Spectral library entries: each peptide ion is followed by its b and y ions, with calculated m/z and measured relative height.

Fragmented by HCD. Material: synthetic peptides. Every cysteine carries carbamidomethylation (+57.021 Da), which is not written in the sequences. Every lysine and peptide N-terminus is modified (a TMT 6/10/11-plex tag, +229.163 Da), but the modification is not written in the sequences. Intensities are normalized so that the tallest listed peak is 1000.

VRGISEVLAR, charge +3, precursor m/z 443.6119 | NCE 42
970.588 60 [b7]
871.520 160 [b6]
844.489 120 [y8]
787.467 40 [y7]
674.383 240 [y6]
587.351 260 [y5]
542.340 120 [b8²⁺]
500.799 40 [y9²⁺]
485.798 280 [b7²⁺]
458.309 330 [y4]
436.264 1000 [b6²⁺]
371.742 100 [b5²⁺]
359.240 410 [y3]
329.239 150 [b1]
271.684 70 [b3²⁺]
246.156 140 [y2]
243.174 160 [b2²⁺]
175.119 710 [y1]

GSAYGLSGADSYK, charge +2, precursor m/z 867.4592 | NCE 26
1447.727 50 [y12]
1360.695 90 [y11]
1358.643 130 [b12]
1289.657 180 [y10]
1195.579 90 [b11]
1126.594 290 [y9]
1108.547 850 [b10]
1069.573 90 [y8]
993.520 90 [b9]
956.489 350 [y7]
922.483 60 [b8]
869.457 190 [y6]
865.462 170 [b7]
812.435 60 [y5]
778.430 350 [b6]
741.398 100 [y4]
724.367 20 [y12²⁺]
665.346 150 [b5]
626.371 1000 [y3]
608.324 260 [b4]
539.339 100 [y2]
445.261 220 [b3]
376.276 280 [y1]
374.224 110 [b2]
287.192 90 [b1]

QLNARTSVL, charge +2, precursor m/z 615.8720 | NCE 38
1000.574 30 [b7]
873.515 390 [y8]
760.431 230 [y7]
656.393 320 [b4]
646.388 130 [y6]
585.356 610 [b3]
575.351 60 [y5]
550.325 460 [b8²⁺]
500.790 450 [b7²⁺]
471.313 380 [b2]
457.274 120 [b6²⁺]
406.751 570 [b5²⁺]
358.229 1000 [b1]
318.202 20 [y3]
231.170 290 [y2]
132.102 160 [y1]

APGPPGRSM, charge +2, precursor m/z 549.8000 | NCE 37
798.393 1000 [y8]
706.409 50 [b6]
701.340 110 [y7]
644.318 90 [y6]
552.334 40 [b4]
547.266 50 [y5]
475.274 40 [b8²⁺]
455.282 360 [b3]
431.758 120 [b7²⁺]
399.700 30 [y8²⁺]
322.663 40 [y6²⁺]
301.207 450 [b1]
237.090 50 [y2]
150.058 20 [y1]

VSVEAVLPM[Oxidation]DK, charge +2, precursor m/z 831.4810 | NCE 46
927.571 40 [b7]
814.487 230 [b6]
735.391 20 [y4]
715.419 790 [b5]
644.382 1000 [b4]
515.339 260 [b3]
491.303 120 [y2]
474.275 10 [y6²⁺]
416.271 610 [b2]
376.276 550 [y1]
329.239 480 [b1]

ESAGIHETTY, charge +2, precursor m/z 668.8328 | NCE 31
953.489 90 [b7]
824.446 280 [b6]
687.387 1000 [b5]
650.278 100 [y5]
578.296 170 [b9²⁺]
574.303 250 [b4]
527.772 540 [b8²⁺]
517.282 40 [b3]
477.248 810 [b7²⁺]
412.727 730 [b6²⁺]
283.129 50 [y2]
182.081 60 [y1]

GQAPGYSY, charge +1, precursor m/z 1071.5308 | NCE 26
890.457 240 [b7]
803.425 370 [b6]
657.288 80 [y6]
640.362 90 [b5]
586.251 220 [y5]
583.340 40 [b4]
486.287 1000 [b3]
415.250 280 [b2]
287.192 30 [b1]

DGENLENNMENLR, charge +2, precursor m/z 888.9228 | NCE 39
1489.643 80 [b11]
1432.649 770 [y12]
1375.600 200 [b10]
1246.557 380 [b9]
1132.542 180 [y9]
1115.517 410 [b8]
1019.457 250 [y8]
1001.474 360 [b7]
890.415 410 [y7]
887.431 680 [b6]
776.372 160 [y6]
758.388 530 [b5]
662.329 150 [y5]
645.304 1000 [b4]
531.261 570 [b3]
402.246 500 [y3]
345.197 880 [b1]
288.203 330 [y2]
175.119 990 [y1]

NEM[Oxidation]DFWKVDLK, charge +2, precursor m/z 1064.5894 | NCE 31
1639.819 190 [b9]
1425.724 40 [b7]
1393.861 260 [y7]
1246.792 110 [y6]
1068.466 70 [b6]
1060.713 160 [y5]
892.987 40 [y10²⁺]
882.386 70 [b5]
876.955 80 [b10²⁺]
828.465 50 [y9²⁺]
820.413 290 [b9²⁺]
762.900 50 [b8²⁺]
735.318 220 [b4]
713.365 50 [b7²⁺]
703.455 140 [y4]
697.434 390 [y7²⁺]
623.900 60 [y6²⁺]
620.291 30 [b3]
604.387 220 [y3]
489.360 1000 [y2]
473.256 160 [b2]
376.276 290 [y1]
344.213 90 [b1]